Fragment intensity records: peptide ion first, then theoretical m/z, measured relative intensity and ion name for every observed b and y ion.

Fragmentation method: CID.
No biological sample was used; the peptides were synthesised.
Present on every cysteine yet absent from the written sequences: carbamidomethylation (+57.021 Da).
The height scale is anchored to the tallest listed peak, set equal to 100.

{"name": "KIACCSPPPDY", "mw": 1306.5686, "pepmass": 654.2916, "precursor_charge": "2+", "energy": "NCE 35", "ms2": [[588.266, 100, "y5+"], [720.317, 87, "b6+"], [563.755, 54, "b10++"], [491.214, 43, "y4+"], [817.370, 37, "b7+"], [914.422, 28, "b8+"], [995.360, 27, "y8+"], [633.285, 25, "b5+"], [394.161, 21, "y3+"], [675.298, 18, "y6+"], [313.223, 14, "b3+"], [473.254, 12, "b4+"], [506.241, 12, "b9++"], [457.715, 11, "b8++"], [1066.397, 9, "y9+"], [835.329, 8, "y7+"], [1126.502, 5, "b10+"], [242.186, 3, "b2+"], [409.188, 2, "b7++"], [297.108, 1, "y2+"]]}

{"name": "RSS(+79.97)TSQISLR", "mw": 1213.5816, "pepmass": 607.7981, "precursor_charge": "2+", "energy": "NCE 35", "ms2": [[599.219, 100, "b5+"], [804.457, 86, "y7+"], [375.235, 43, "y3+"], [244.140, 38, "b2+"], [971.456, 36, "y8+"], [840.361, 28, "b7+"], [703.410, 25, "y6+"], [488.319, 24, "y4+"], [288.203, 17, "y2+"], [616.378, 13, "y5+"], [927.393, 11, "b8+"], [727.277, 9, "b6+"], [175.119, 8, "y1+"], [1040.477, 6, "b9+"], [1058.488, 6, "y9+"], [411.139, 3, "b3+"], [520.742, 3, "b9++"], [300.113, 2, "b5++"], [308.692, 2, "y5++"], [486.232, 2, "y8++"], [512.186, 2, "b4+"], [529.748, 2, "y9++"], [420.684, 1, "b7++"], [464.200, 1, "b8++"]]}

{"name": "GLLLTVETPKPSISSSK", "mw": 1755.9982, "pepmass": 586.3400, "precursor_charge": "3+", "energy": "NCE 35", "ms2": [[793.954, 100, "y15++"], [680.870, 59, "y13++"], [737.412, 57, "y14++"], [630.346, 17, "y12++"], [516.290, 16, "y10++"], [284.197, 14, "b3+"], [397.281, 8, "b4+"], [498.329, 6, "b5+"], [726.440, 4, "b7+"], [465.766, 3, "y9++"], [580.812, 3, "y11++"], [171.113, 2, "b2+"], [705.378, 2, "y7+"], [353.193, 1, "y7++"], [597.397, 1, "b6+"]]}

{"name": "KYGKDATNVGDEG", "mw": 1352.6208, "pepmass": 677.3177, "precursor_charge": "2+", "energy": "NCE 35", "ms2": [[575.280, 100, "b11++"], [639.802, 58, "b12++"], [977.505, 32, "b9+"], [1225.533, 22, "y12+"], [878.437, 17, "b8+"], [1062.470, 16, "y11+"], [590.242, 15, "y6+"], [1149.553, 11, "b11+"], [592.309, 10, "b5+"], [764.394, 10, "b7+"], [477.282, 9, "b4+"], [489.256, 9, "b9++"], [613.270, 9, "y12++"], [762.326, 9, "y8+"], [476.199, 8, "y5+"], [1034.526, 8, "b10+"], [663.346, 6, "b6+"], [377.130, 4, "y4+"], [517.767, 4, "b10++"], [439.722, 3, "b8++"], [877.353, 3, "y9+"], [1005.448, 3, "y10+"], [292.166, 2, "b2+"], [320.109, 2, "y3+"], [349.187, 2, "b3+"], [691.289, 2, "y7+"]]}

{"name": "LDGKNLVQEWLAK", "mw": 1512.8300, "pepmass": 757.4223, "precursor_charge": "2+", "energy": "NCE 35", "ms2": [[643.367, 100, "y11++"], [986.567, 91, "y8+"], [873.483, 90, "y7+"], [774.414, 78, "y6+"], [740.430, 71, "b7+"], [646.356, 55, "y5+"], [700.880, 46, "y12++"], [641.362, 42, "b6+"], [528.278, 40, "b5+"], [517.313, 39, "y4+"], [868.489, 22, "b8+"], [1296.695, 21, "b11+"], [1367.732, 20, "b12+"], [997.531, 18, "b9+"], [1183.611, 16, "b10+"], [331.234, 15, "y3+"], [614.856, 13, "y10++"], [684.370, 8, "b12++"], [648.851, 5, "b11++"], [218.150, 4, "y2+"], [370.719, 3, "b7++"], [414.235, 3, "b4+"], [592.309, 3, "b10++"], [1285.726, 3, "y11+"], [229.118, 2, "b2+"], [286.140, 2, "b3+"], [493.787, 2, "y8++"], [387.711, 1, "y6++"], [550.809, 1, "y9++"], [1228.705, 1, "y10+"]]}

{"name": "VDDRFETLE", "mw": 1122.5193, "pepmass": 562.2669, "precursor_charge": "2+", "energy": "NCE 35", "ms2": [[976.473, 100, "b8+"], [762.342, 55, "b6+"], [863.389, 53, "b7+"], [488.740, 46, "b8++"], [261.145, 20, "y2+"], [512.733, 18, "y8++"], [362.192, 12, "y3+"], [215.103, 11, "b2+"], [909.431, 10, "y7+"], [455.219, 9, "y7++"], [491.235, 9, "y4+"], [633.299, 8, "b5+"], [432.198, 7, "b7++"], [486.231, 7, "b4+"], [397.706, 5, "y6++"], [638.303, 4, "y5+"], [794.404, 4, "y6+"], [1024.458, 3, "y8+"], [243.619, 2, "b4++"], [330.130, 2, "b3+"], [381.674, 2, "b6++"]]}

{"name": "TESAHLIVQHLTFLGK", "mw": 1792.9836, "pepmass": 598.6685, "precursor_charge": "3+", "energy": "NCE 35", "ms2": [[782.454, 100, "y14++"], [521.806, 43, "y9++"], [703.419, 28, "y12++"], [565.334, 19, "y5+"], [558.793, 18, "b10++"], [678.419, 16, "y6+"], [815.477, 16, "y7+"], [634.890, 12, "y11++"], [739.394, 11, "b13++"], [615.336, 10, "b11++"], [408.242, 9, "y7++"], [824.446, 9, "b15++"], [979.521, 8, "b9+"], [752.394, 7, "b7+"], [795.936, 7, "b14++"], [231.098, 6, "b2+"], [578.348, 6, "y10++"], [851.462, 5, "b8+"], [1042.604, 5, "y9+"], [464.287, 4, "y4+"], [639.310, 4, "b6+"], [846.975, 4, "y15++"], [943.536, 4, "y8+"], [526.226, 3, "b5+"], [1155.688, 3, "y10+"], [204.134, 2, "y2+"], [317.218, 2, "y3+"], [472.272, 2, "y8++"], [665.859, 2, "b12++"], [318.130, 1, "b3+"], [490.264, 1, "b9++"], [1268.772, 1, "y11+"]]}

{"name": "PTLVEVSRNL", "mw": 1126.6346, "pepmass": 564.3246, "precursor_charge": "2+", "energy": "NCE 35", "ms2": [[717.389, 100, "y6+"], [816.457, 57, "y7+"], [489.278, 55, "y4+"], [498.777, 55, "b9++"], [929.541, 45, "y8+"], [588.346, 43, "y5+"], [540.303, 32, "b5+"], [411.260, 28, "b4+"], [639.371, 22, "b6+"], [882.504, 22, "b8+"], [294.677, 20, "y5++"], [441.756, 20, "b8++"], [312.192, 19, "b3+"], [402.246, 16, "y3+"], [1030.589, 10, "y9+"], [199.108, 9, "b2+"], [726.403, 9, "b7+"], [246.145, 7, "y2+"], [996.547, 7, "b9+"], [515.798, 6, "y9++"], [465.274, 4, "y8++"], [359.198, 1, "y6++"]]}

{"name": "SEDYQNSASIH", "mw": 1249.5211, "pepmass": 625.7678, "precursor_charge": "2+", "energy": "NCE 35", "ms2": [[1034.454, 100, "y9+"], [756.363, 77, "y7+"], [356.193, 72, "y3+"], [514.262, 64, "y5+"], [332.109, 57, "b3+"], [427.230, 42, "y4+"], [495.172, 42, "b4+"], [919.427, 42, "y8+"], [217.082, 35, "b2+"], [517.731, 35, "y9++"], [895.343, 23, "b8+"], [737.274, 19, "b6+"], [824.306, 12, "b7+"], [269.161, 10, "y2+"], [582.252, 9, "y10++"], [460.217, 7, "y8++"], [378.685, 6, "y7++"], [1095.459, 4, "b10+"], [982.375, 2, "b9+"]]}

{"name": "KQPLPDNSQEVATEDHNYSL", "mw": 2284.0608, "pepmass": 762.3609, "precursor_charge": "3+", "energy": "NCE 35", "ms2": [[1033.974, 100, "b18++"], [1077.490, 47, "b19++"], [1078.990, 15, "y19++"], [952.443, 12, "b17++"], [618.815, 11, "b11++"], [703.315, 8, "y12++"], [654.333, 7, "b12++"], [704.857, 7, "b13++"], [978.416, 6, "y8+"], [1049.453, 6, "y9+"], [467.298, 4, "b4+"], [748.326, 4, "y6+"], [895.421, 4, "b16++"], [877.369, 3, "y7+"], [909.892, 3, "y16++"], [1236.622, 3, "b11+"], [219.134, 2, "y2+"], [525.230, 2, "y9++"], [633.299, 2, "y5+"], [1014.961, 2, "y18++"], [1137.553, 2, "b10+"], [382.197, 1, "y3+"], [504.759, 1, "b9++"], [569.280, 1, "b10++"], [966.435, 1, "y17++"]]}

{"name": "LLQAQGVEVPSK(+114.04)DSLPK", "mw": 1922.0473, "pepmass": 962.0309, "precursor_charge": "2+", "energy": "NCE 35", "ms2": [[985.531, 100, "y8+"], [1213.642, 35, "y10+"], [1369.732, 29, "y12+"], [1084.600, 26, "y9+"], [938.531, 22, "b9+"], [839.462, 13, "b8+"], [840.452, 9, "b15++"], [1312.711, 8, "y11+"], [1679.896, 8, "b15+"], [710.420, 6, "b7+"], [784.918, 6, "y14++"], [848.947, 6, "y15++"], [444.282, 5, "y4+"], [1568.828, 5, "y14+"], [554.330, 4, "b5+"], [611.351, 4, "b6+"], [888.479, 4, "y7+"], [1479.780, 4, "b13+"], [1497.791, 4, "y13+"], [355.234, 3, "b3+"], [426.271, 3, "b4+"], [559.309, 3, "y5+"], [905.489, 3, "y16++"], [682.880, 2, "b12++"], [740.394, 2, "b13++"], [801.446, 2, "y6+"], [542.803, 1, "y9++"], [1364.753, 1, "b12+"], [1566.812, 1, "b14+"]]}

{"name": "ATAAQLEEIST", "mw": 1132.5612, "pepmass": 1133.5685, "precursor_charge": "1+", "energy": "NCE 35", "ms2": [[927.478, 100, "b9+"], [1014.510, 40, "b10+"], [814.394, 26, "b8+"], [685.352, 6, "b7+"], [556.309, 4, "b6+"], [691.351, 2, "y6+"], [819.409, 2, "y7+"], [890.447, 1, "y8+"], [961.484, 1, "y9+"]]}